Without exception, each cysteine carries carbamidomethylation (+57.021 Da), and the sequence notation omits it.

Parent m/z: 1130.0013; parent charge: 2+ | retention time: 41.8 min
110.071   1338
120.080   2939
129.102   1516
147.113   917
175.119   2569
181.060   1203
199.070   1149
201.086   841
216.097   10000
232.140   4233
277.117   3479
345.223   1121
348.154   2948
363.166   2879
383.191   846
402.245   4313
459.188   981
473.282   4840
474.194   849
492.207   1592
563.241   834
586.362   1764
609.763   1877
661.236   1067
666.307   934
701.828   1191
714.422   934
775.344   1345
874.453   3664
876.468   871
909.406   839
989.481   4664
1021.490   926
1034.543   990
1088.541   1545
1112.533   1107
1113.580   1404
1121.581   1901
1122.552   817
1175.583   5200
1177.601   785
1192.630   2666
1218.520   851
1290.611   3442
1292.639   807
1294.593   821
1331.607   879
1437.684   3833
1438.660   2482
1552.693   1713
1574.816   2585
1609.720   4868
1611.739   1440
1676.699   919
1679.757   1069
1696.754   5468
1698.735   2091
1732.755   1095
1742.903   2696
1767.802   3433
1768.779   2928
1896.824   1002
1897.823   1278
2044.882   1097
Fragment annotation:
- 216.097: b2
- 1696.754: y16
- 1175.583: y11
- 1609.720: y15
- 473.282: y5
- 989.481: y9
- 402.245: y4
- 232.140: y2
- 1437.684: y13
- 874.453: y8
- 277.117: FE internal
- 1290.611: y12
- 1767.802: y17
- 348.154: FEA internal
- 120.080: F immonium
- 363.166: b3
- 175.119: y1
- 586.362: y6
- 1552.693: y14
- 492.207: b4
- 1088.541: y10
- 1897.823: y18 13C
- 199.070: b2-NH3
- 345.223: y3
- 1896.824: y18
- 714.422: y7
- 474.194: b4-H2O
- 201.086: EA internal
- 563.241: b5
Candidates, best first:
1) SQFEASGDFDSVDCQIAGLGR | confident, 99%
Formula: C94H143N27O36S
Calculated monoisotopic mass: 2257.9910 Da
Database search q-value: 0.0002
Neutral mass: 2257.988 Da
Order not shown by the fragments: S1-Q2
Apparently also in the isolation window: GEAFDPHQHQAIAM[+15.9949]VPAPEGVASGTVVEVFQR/3 at m/z 1130.89, with y11 1192.630, b11 1218.520, b12 1331.607, y15 1574.816, y17 1742.903

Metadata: Conditions of this sample: organism: human gut metagenome; material: feces (ex vivo cultured gut microbiota). The digest was prepared with trypsin. Instrument = Orbitrap Exploris 480; fragmentation = HCD.